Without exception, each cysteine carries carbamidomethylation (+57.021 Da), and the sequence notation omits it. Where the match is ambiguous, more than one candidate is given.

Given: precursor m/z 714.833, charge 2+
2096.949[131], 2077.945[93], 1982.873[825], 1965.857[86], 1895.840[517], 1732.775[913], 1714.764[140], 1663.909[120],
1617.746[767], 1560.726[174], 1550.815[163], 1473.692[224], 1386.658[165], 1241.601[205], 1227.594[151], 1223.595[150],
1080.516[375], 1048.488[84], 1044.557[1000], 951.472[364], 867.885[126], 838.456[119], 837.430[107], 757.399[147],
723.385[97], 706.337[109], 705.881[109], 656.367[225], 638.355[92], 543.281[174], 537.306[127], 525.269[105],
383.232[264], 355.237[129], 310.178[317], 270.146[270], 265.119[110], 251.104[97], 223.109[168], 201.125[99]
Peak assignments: 310.178 y2, 537.306 y4, 723.385 y5, 837.430 y6, 951.472 y7, 1080.516 y8, 1227.594 y9
What it could be: {"GGSFENNWNIYK": 0.99}
PTMs: none | Theoretical neutral mass: 1427.6470 Da | Cleavages seen: 7 of 11 | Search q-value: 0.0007

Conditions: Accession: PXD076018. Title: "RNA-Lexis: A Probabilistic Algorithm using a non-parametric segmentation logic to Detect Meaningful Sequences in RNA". The sample derives from Homo sapiens. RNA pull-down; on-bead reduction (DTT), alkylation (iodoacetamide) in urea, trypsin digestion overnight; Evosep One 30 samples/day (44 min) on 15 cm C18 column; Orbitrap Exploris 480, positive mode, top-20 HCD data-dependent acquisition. Digest: trypsin. Data acquired on Orbitrap Exploris 480. Charge deconvolution was applied to those fragments whose charge was readable.